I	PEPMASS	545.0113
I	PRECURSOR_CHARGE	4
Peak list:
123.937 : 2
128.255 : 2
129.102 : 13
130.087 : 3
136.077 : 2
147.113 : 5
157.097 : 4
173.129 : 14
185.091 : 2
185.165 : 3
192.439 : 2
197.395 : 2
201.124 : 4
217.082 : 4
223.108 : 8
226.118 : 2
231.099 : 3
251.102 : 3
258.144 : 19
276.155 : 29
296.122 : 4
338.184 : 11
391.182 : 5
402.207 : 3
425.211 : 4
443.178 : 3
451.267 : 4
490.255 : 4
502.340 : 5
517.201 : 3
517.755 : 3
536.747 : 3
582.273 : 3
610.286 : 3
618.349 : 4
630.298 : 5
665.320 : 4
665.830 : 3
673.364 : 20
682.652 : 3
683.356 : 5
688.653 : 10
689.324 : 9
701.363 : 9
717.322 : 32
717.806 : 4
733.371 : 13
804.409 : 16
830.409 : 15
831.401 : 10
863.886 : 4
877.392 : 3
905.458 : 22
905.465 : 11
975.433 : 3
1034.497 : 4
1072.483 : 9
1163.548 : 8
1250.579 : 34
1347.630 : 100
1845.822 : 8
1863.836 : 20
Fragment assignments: 147.113 [y1], 276.155 [y2], 391.182 [y3], 490.255 [y4], 618.349 [y5], 733.371 [y6], 804.409 [y7], 905.458 [y8], 1034.497 [y9], 517.755 [y9²⁺], 1163.548 [y10], 582.273 [y10²⁺], 1250.579 [y11], 1347.630 [y12], 863.886 [y15²⁺], 1863.836 [y16], 688.653 [y18³⁺], 201.124 [b2], 451.267 [b4], 701.363 [b6], 830.409 [b7], 129.102 [y1-H2O], 130.087 [y1-NH3], 258.144 [y2-H2O], 665.320 [y12-H2O²⁺], 1845.822 [y16-H2O], 683.356 [b6-H2O], 173.129 [a2], 673.364 [a6], 157.097 [internal PS-CO], 185.091 [internal PS], 217.082 [internal SE], 223.108 [internal SY-CO], 231.099 [internal ET], 251.102 [internal SY], 338.184 [internal SLH], 443.178 [internal EPSE], 136.077 [imm(Y)]
Best candidate: LSLHSYEPSEETADKVDEK
How sure: 99%
Mods: none
Precursor mass error: -0.5 ppm
Explained intensity: 77%
Protein's organism: Trichoplusia ni
Order taken from the database: S5-Y6

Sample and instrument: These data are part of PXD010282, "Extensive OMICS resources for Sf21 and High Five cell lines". Species in the dataset: Spodoptera frugiperda and Trichoplusia ni. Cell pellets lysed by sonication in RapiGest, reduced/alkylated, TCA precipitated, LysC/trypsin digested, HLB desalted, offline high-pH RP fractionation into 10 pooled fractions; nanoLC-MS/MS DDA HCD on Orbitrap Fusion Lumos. For digestion, trypsin was used. The peak lists were processed by MaxQuant, which moves fragments of known charge to their 1+ m/z.